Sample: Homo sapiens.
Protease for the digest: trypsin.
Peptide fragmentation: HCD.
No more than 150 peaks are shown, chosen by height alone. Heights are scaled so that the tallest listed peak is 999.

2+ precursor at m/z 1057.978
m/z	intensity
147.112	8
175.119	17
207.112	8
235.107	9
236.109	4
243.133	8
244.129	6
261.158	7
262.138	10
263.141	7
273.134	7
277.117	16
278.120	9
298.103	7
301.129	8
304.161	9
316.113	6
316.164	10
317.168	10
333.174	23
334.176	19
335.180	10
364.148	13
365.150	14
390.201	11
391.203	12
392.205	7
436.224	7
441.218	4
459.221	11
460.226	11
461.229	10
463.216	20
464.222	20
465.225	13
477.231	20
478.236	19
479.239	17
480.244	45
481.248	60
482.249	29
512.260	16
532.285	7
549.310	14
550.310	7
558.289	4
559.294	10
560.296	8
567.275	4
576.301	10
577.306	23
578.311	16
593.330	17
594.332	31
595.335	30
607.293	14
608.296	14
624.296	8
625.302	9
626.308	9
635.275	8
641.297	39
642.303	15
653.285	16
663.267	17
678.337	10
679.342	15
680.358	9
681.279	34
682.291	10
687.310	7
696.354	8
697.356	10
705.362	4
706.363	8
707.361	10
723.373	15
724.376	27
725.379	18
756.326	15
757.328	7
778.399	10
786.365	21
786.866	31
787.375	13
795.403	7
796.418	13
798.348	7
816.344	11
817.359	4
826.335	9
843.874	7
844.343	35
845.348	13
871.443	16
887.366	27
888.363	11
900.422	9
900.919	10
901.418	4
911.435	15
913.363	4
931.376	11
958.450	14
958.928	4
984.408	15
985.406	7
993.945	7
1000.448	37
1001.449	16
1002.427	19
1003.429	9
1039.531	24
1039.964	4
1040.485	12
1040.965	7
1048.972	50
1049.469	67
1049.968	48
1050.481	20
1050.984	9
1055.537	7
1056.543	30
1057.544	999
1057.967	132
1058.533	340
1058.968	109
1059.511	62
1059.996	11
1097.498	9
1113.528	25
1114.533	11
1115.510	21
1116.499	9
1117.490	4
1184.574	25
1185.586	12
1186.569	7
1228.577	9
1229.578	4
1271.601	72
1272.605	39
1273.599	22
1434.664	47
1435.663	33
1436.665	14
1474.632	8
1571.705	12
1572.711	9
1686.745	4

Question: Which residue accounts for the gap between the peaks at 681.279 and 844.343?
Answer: The spacing of 163.064 matches tyrosine (Y), whose residue mass is 163.063.

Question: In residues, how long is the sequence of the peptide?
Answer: Residues: 18.

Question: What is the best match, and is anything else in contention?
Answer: EADLDHYSAIIMDEAHER
Confidence: 99%

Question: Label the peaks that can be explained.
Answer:
- y(1), 175.119
- int HY-CO, 273.134
- b(3)-H2O, 298.103
- int HY, 301.129
- y(2), 304.161
- b(3), 316.113
- y(3), 441.218
- y(4), 512.260
- y(5), 641.297
- y(5) iso1, 642.303
- a(6), 653.285
- b(6)-H2O, 663.267
- b(6), 681.279
- y(6), 756.326
- y(6) iso1, 757.328
- y(13)++, 786.365
- y(13)++ iso1, 786.866
- y(13)++ iso2, 787.375
- a(7), 816.344
- b(7)-H2O, 826.335
- y(14)++, 843.874
- b(7), 844.343
- b(7) iso1, 845.348
- y(7), 887.366
- y(7) iso1, 888.363
- y(15)++, 900.422
- y(15)++ iso1, 900.919
- y(15)++ iso2, 901.418
- b(8)-H2O, 913.363
- b(8), 931.376
- b(9)-H2O, 984.408
- b(9)-H2O iso1, 985.406
- y(8), 1000.448
- y(8) iso1, 1001.449
- b(9), 1002.427
- b(9) iso1, 1003.429
- prec-H2O++, 1048.972
- prec-H2O++ iso1, 1049.469
- prec-H2O++ iso2, 1049.968
- prec++, 1057.967
- b(10)-H2O, 1097.498
- y(9), 1113.528
- y(9) iso1, 1114.533
- b(10), 1115.510
- y(10), 1184.574
- y(10) iso1, 1185.586
- b(11), 1228.577
- b(11) iso1, 1229.578
- y(11), 1271.601
- y(11) iso1, 1272.605
- y(11) iso2, 1273.599
- y(12), 1434.664
- y(12) iso1, 1435.663
- y(12) iso2, 1436.665
- b(13), 1474.632
- y(13), 1571.705
- y(13) iso1, 1572.711
- y(14), 1686.745

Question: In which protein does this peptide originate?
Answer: Pre-mRNA-splicing factor ATP-dependent RNA helicase PRP16 (DHX38, Q92620), residues 640 to 657.

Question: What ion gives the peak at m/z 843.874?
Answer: The ion at m/z 843.874 is y(14)++, corresponding to the last 14 residues (DHYSAIIMDEAHER), charge 2+.